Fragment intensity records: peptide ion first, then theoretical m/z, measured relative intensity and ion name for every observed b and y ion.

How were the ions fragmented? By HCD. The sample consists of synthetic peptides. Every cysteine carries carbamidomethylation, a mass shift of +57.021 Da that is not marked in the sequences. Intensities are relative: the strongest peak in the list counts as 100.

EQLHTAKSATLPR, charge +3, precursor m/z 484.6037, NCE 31
175.119 17 y1
243.655 2 y4++
258.108 23 b2
272.172 41 y2
279.174 3 y5++
371.193 2 b3
385.256 23 y3
386.737 18 y7++
404.719 4 b7++
422.256 6 y8++
448.235 5 b8++
472.780 37 y9++
483.754 3 b9++
486.303 100 y4
508.251 8 b4
534.278 3 b10++
541.309 62 y10++
557.341 57 y5
597.851 44 y11++
609.299 5 b5
644.373 94 y6
661.881 6 y12++
680.336 8 b6
772.468 9 y7
808.431 4 b7
843.505 11 y8
944.552 17 y9

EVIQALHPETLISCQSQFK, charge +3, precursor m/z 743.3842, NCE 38
147.113 25 y1
229.118 59 b2
294.181 41 y2
342.202 3 b3
422.240 21 y3
509.272 39 y4
541.298 8 b5
637.330 20 y5
719.356 2 y12++
787.885 4 y13++
791.441 8 b7
797.361 28 y6
884.393 100 y7
997.477 25 y8
1000.517 3 y17++
1110.561 10 y9
1211.609 10 y10
1231.668 3 b11
1340.651 2 y11
1437.704 40 y12

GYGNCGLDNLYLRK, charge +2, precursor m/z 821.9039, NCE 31
147.113 11 y1
221.092 43 b2
278.114 18 b3
303.214 41 y2
392.156 23 b4
416.298 36 y3
546.314 5 y9++
552.187 16 b5
579.361 64 y4
626.329 30 y10++
683.351 14 y11++
692.445 25 y5
711.862 64 y12++
806.488 86 y6
837.320 5 b8
921.515 84 y7
1034.599 25 y8
1091.621 100 y9
1251.651 43 y10
1365.694 7 y11
1422.716 20 y12

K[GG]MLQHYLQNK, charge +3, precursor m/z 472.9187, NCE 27
147.113 42 y1
261.156 42 y2
374.186 11 b2
376.697 16 b5++
389.214 18 y3
401.714 29 y6++
458.229 28 b6++
465.743 10 y7++
487.270 8 b3
502.298 57 y4
522.285 100 y8++
578.800 18 b8++
587.805 85 y9++
615.328 12 b4
665.362 76 y5
752.387 9 b5
802.421 35 y6
915.451 6 b6
930.479 12 y7
1028.535 10 b7
1043.563 9 y8

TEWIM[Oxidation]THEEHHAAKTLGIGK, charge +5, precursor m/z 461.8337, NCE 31
147.113 65 y1
204.134 100 y2
231.098 56 b2
244.166 7 y5++
317.218 8 y3
332.538 17 y10+++
374.240 85 y4
429.774 25 y9++
487.324 35 y5
498.303 35 y10++
509.939 30 y14+++
543.622 21 y15+++
566.833 13 y11++
588.372 31 y6
592.633 63 y16+++
630.328 42 y17+++
695.875 20 y13++
716.466 18 y7
764.405 25 y14++
787.504 30 y8
814.929 21 y15++
858.541 28 y9

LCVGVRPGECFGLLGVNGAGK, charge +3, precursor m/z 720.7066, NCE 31
147.113 22 y1
204.134 17 y2
274.122 61 b2
275.171 10 y3
332.193 20 y4
358.208 3 y8++
373.190 6 b3
446.236 25 y5
529.280 3 b5
545.304 9 y6
564.768 5 b10++
602.326 60 y7
666.813 19 b12++
685.381 9 b6
715.410 41 y8
723.355 7 b13++
738.369 6 y15++
816.420 12 y16++
828.494 9 y9
865.954 8 y17++
885.515 21 y10
894.465 81 y18++
943.999 100 y19++
968.498 8 b9
1024.014 15 y20++
1032.584 6 y11
1128.529 9 b10
1332.619 13 b12
1445.703 7 b13
1475.731 6 y15

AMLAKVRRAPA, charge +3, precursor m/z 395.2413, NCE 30
187.108 3 y2
203.085 5 b2
399.259 6 y7++
434.777 27 y8++
491.319 100 y9++
556.840 34 y10++

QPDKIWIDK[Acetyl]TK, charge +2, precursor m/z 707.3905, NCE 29
147.113 24 y1
226.119 12 b2
248.160 19 y2
418.266 32 y3
533.293 34 y4
537.321 25 y8++
594.835 4 y9++
643.361 12 y10++
646.377 33 y5
832.456 100 y6
945.540 45 y7
1073.635 9 y8
1188.662 21 y9
1267.668 4 b10

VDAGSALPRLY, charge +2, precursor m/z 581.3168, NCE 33
182.081 9 y1
215.103 60 b2
286.140 9 b3
295.165 2 y2
343.161 3 b4
430.193 2 b5
434.238 3 b9++
451.266 4 y3
501.230 3 b6
548.319 100 y4
614.314 2 b7
661.403 40 y5
732.440 54 y6
819.472 39 y7
867.468 2 b9
876.494 71 y8
947.531 71 y9
1062.558 39 y10